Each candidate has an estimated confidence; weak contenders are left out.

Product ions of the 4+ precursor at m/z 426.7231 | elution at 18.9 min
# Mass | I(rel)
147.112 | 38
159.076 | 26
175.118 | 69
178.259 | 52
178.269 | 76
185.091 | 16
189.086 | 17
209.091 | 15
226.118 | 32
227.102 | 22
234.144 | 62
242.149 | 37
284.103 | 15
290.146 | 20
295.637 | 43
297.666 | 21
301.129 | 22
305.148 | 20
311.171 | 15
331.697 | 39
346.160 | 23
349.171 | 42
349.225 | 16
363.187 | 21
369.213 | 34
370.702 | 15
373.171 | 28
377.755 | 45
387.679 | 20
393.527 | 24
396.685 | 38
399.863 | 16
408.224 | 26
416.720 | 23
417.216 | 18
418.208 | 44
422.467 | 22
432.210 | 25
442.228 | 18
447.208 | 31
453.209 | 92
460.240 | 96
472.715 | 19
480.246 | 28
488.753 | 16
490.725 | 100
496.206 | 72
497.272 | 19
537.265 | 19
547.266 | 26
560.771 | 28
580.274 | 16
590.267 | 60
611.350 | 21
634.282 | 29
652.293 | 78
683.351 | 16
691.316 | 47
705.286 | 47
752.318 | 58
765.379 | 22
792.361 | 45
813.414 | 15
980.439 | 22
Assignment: KKEPQISTTTHYN(deam)R
Probability correct: 99%
PTMs: deamidation on N13 | Molecular formula: C73H118N22O25 | Precursor mass error: -0.3 ppm | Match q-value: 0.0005 | Order not fixed by the main ion series: K1-P4
Peak assignments: 490.73 [y8^2+], 453.21 [y3], 175.12 [y1], 590.27 [y4], 691.32 [y5], 792.36 [y6], 295.64 [y4^2+], 396.69 [y6^2+], 242.15 [b4^2+], 369.21 [b3-17], 447.21 [y7^2+], 547.27 [y9^2+], 346.16 [y5^2+], 422.47 [parent-17^4+], 980.44 [y8], 765.38 [b13^2+], 297.67 [b5-17^2+], 611.35 [b5], 387.68 [y6-18^2+], 290.15 [y2]

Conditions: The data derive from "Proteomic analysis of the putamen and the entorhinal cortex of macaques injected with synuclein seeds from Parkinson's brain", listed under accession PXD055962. The sample: organism: Papio (baboon). Protein cleavage by trypsin. The fragmentation method was HCD, and the measurements were made on Orbitrap Fusion Lumos.